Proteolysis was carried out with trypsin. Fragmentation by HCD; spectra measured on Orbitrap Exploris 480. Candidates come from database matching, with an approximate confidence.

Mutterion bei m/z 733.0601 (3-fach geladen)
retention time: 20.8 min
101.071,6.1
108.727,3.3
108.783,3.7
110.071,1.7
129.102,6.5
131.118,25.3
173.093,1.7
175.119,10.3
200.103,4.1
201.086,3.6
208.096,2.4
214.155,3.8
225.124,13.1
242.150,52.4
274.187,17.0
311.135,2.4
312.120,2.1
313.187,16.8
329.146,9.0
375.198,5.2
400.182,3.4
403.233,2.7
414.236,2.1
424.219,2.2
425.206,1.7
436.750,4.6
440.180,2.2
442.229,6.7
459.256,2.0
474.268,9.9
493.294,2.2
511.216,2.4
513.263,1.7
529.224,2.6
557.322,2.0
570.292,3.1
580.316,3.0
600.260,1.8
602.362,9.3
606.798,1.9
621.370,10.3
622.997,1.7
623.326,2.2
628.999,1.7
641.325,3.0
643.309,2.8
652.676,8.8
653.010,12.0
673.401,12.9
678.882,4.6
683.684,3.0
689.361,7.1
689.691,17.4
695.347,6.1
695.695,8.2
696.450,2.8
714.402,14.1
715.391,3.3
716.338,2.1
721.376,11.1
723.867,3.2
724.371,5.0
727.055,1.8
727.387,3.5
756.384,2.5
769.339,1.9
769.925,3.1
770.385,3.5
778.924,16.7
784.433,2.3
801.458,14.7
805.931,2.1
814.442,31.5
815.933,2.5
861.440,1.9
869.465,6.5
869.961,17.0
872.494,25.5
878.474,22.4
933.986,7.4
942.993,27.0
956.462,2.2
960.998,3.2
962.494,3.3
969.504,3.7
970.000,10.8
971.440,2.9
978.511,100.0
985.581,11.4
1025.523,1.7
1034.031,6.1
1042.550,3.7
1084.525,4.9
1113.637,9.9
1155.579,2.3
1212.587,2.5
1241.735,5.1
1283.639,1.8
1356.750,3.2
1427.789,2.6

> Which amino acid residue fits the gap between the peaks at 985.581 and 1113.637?
Gap: 128.056 | Match: glutamine (Q) | Residue mass: 128.059

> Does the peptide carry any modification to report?
No.

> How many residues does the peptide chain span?
Its length is 20 residues.

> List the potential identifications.
LQAEQAEADKQIAQAKAEVR
Conf.: 99%
Next best: none

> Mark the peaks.
101.071 = Q immonium, 173.093 = AE-CO internal, 175.119 = y1, 200.103 = QA internal, 201.086 = AE internal, 214.155 = a2, 225.124 = b2-NH3, 242.150 = b2, 274.187 = y2, 311.135 = QAE-H2O internal, 313.187 = b3, 329.146 = QAE internal, 400.182 = AEQA internal, 403.233 = y3, 414.236 = a4, 424.219 = b4-H2O, 425.206 = b4-NH3, 436.750 = y8^2, 442.229 = b4, 474.268 = y4, 493.294 = y9^2, 557.322 = y10^2, 570.292 = b5, 602.362 = y5, 606.798 = b11^2, 621.370 = y11^2, 628.999 = y17^3, 641.325 = b6, 652.676 = y18^3, 653.010 = y18^3 M+1, 673.401 = y6, 678.882 = y12^2, 714.402 = y13^2, 727.055 = prec-H2O^3, 727.387 = prec-NH3^3, 769.925 = y14-H2O^2, 778.924 = y14^2, 784.433 = y7-NH3, 801.458 = y7, 805.931 = y15-NH3^2, 814.442 = y15^2, 869.465 = y16-H2O^2, 869.961 = y16-NH3^2, 872.494 = y8, 878.474 = y16^2, 933.986 = y17-H2O^2, 942.993 = y17^2, 962.494 = b18^2, 969.504 = y18-H2O^2, 970.000 = y18-NH3^2, 978.511 = y18^2, 985.581 = y9, 1034.031 = y19-NH3^2, 1042.550 = y19^2, 1084.525 = b10, 1113.637 = y10, 1212.587 = b11, 1241.735 = y11, 1356.750 = y12, 1427.789 = y13